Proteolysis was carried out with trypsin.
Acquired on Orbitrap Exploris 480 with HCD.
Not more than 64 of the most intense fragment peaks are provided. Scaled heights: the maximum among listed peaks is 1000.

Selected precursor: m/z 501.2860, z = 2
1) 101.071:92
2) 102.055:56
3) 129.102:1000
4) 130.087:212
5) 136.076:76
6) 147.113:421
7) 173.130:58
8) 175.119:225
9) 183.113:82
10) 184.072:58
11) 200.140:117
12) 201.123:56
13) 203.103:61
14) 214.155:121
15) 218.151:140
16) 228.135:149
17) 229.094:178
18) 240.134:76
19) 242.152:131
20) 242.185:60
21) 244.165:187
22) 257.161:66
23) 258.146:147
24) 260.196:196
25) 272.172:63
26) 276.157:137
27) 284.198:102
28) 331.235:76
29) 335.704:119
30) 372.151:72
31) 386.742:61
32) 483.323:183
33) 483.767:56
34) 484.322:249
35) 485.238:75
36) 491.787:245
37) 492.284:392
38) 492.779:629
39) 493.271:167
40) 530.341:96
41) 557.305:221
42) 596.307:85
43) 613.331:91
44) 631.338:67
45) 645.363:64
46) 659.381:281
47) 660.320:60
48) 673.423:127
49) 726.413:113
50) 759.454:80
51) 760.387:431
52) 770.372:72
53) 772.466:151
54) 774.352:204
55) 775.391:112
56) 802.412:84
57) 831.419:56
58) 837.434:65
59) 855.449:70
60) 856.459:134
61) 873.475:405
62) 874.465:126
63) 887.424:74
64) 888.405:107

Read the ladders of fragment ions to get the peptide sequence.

The precursor is at m/z 501.2860, its charge is 2+, and its neutral mass is 1000.557 Da.

The y ions, taken from the C-terminus, build up from water plus a proton (19.018):
y1 147.113: +128.095 = K
y2 276.157: +129.044 = E
y 645.363: +369.206 = residues left unassigned
y 760.387: +115.024 = D
y 873.475: +113.088 = L/I
Delta mass, final y ion to intact peptide (MH+): 128.09 = K

Starting from a proton (1.007), the b series reads from the N-terminus:
b2 242.185: +241.178 = a gap consistent with K + L/I
b 613.331: +371.146 = residues left unassigned
b 726.413: +113.082 = L/I
b 855.449: +129.036 = E
The gap from the last b ion to the whole peptide (MH+, less water) is 128.11, which corresponds to K

The complement of y 645.363 lies 256.12 from b 613.331: a mass that would fit Q + Q

Partial sequence: KLD[gap 256.12]LEK. I and L are not distinguished.

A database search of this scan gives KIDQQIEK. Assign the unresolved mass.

The gap of 256.12 is QQ, calculated 256.117.
Whole peptide: calculated 1000.555 Da, measured 1000.557.

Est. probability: 99%
Fragment annotation: y1-H2O+ 129.102; precursor-NH3++ 492.779; y6+ 760.387; y1+ 147.113; y7+ 873.475; precursor-H2O++ 492.284; y1-NH3+ 130.087; y2-H2O+ 258.146; y2+ 276.157; b6+ 726.413; imm Q 101.071; b5+ 613.331; b5-NH3+ 596.307; int(IDQQ) 485.238; int(DQQ) 372.151; b7+ 855.449; b7-H2O+ 837.434; y5+ 645.363; b2+ 242.185; imm E 102.055